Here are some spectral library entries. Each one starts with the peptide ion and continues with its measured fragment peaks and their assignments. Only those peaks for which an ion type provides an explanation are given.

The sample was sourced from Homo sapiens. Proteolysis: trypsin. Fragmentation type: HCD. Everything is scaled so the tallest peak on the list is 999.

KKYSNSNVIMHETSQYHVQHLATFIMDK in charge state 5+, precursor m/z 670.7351
110.0716	274	imm(H)
120.0810	115	imm(F)
129.1023	626	b(2)^2
130.0863	108	y(1)-NH3
136.0757	330	imm(Y)
147.1128	194	y(1)
223.1078	133	internal YS-CO
251.1032	100	internal YS
257.1965	131	b(2)
262.1395	231	y(2)
269.1067	129	internal MH
393.1802	332	y(3)
452.7304	105	b(8)-NH3^2
460.7475	121	y(8)-H2O^2
461.2441	225	b(8)^2
506.2639	321	y(4)
517.7852	126	b(9)^2
653.3333	366	y(5)
667.3340	568	parent-NH3^5
667.5327	707	parent-NH3^5 13C
667.7308	804	parent-NH3^5 13C2
667.9275	388	parent-NH3^5 13C3
720.3801	104	y(12)^2
729.0149	218	y(18)^3
754.3799	989	y(6)
772.7062	235	y(19)^3
804.7239	508	b(20)^3
810.3961	196	b(14)^2
822.4127	154	b(7)
825.4169	999	y(7)
843.4144	97	y(21)^3
921.4778	167	b(8)
938.5005	117	y(8)
959.9782	102	y(16)^2
1075.5590	91	y(9)
ID confidence: near certain